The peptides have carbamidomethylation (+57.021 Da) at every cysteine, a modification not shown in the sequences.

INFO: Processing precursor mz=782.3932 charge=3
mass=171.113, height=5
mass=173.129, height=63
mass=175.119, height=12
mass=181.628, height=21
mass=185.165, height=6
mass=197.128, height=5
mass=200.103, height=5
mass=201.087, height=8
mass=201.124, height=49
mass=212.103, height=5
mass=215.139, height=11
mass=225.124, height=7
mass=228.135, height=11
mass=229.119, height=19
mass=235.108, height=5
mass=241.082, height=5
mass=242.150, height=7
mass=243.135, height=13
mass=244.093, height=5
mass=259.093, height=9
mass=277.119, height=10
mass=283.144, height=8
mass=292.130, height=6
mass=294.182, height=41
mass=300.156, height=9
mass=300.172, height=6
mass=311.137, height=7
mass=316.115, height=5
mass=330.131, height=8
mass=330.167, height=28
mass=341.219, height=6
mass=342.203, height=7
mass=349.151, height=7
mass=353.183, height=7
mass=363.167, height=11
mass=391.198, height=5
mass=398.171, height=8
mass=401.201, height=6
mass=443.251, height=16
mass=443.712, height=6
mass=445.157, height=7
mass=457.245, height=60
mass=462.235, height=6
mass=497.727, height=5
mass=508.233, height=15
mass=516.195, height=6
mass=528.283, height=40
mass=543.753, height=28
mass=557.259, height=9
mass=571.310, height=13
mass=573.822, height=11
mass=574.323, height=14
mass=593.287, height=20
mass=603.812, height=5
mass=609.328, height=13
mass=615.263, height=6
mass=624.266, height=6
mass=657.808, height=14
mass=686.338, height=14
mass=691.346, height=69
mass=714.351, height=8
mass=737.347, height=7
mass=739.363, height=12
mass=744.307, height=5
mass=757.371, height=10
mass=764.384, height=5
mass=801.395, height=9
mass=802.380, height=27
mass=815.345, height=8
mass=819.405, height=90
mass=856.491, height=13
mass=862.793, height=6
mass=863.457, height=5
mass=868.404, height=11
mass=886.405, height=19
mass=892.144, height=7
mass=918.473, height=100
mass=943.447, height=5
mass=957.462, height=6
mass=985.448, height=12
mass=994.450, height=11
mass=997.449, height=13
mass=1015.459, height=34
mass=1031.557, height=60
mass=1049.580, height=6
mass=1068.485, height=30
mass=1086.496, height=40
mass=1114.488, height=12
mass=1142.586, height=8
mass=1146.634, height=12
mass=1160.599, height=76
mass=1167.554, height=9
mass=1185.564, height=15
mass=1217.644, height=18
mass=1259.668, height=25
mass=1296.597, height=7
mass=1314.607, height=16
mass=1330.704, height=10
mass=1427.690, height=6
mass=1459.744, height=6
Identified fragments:
294.18: y2 +FK
457.25: y3 +Y
528.28: y4 +A
691.35: y5 +Y
819.41: y6 +Q
918.47: y7 +V
1031.56: y8 +L
1160.60: y9 +E
1259.67: y10 +V
1330.70: y11 +A
1459.74: y12 +E
201.12: b2 +TV
330.17: b3 +E
443.25: b4 +L
571.31: b5 +Q
686.34: b6 +D
757.37: b7 +A
1015.46: b9 +EE
1086.50: b10 +A
1185.56: b11 +V
1314.61: b12 +E
1427.69: b13 +L
802.38: y6-NH3
1142.59: y9-H2O
943.45: y16-NH3^2+
739.36: b7-H2O
868.40: b8-H2O
997.45: b9-H2O
1068.49: b10-H2O
1167.55: b11-H2O
1296.60: b12-H2O
173.13: a2
171.11: int(AV)
201.09: int(AE)
215.14: int(EL-CO)
225.12: int(EL-H2O)
228.14: int(VQ)
229.12: int(VE)
235.11: int(YA)
241.08: int(EE-H2O)
242.15: int(LQ)
243.14: int(EL)
244.09: int(QD)
259.09: int(EE)
283.14: int(YF-CO)
292.13: int(QY)
300.16: int(EAV)
311.14: int(YF)
316.12: int(DAE)
330.13: int(AEE)
341.22: int(LVQ)
342.20: int(VEL)
363.17: int(QYA)
391.20: int(VQY)
398.17: int(YAY)
445.16: int(DAEE)
462.24: int(VQYA)
Peptide: TVELQDAEEAVELVQYAYFK
Confidence: 99%
Formula: C107H161N23O36
Theoretical neutral mass: 2344.1475 Da
Mass error: +4.4 ppm
Cleavages seen: 17 of 19
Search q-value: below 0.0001

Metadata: The sample was prepared from Cricetulus griseus. Recorded for this sample: strain: CHO-K1GS (non-antibody producing); material: cell pellet; medium: CD FortiCHO with 4 mM L-glutamine; treatment: cycloheximide before harvest; dose: 100 µg/ml for 5 min; time: 96 h (exponential phase). The proteins had been digested by trypsin. Instrument: Orbitrap Eclipse; fragmentation: HCD.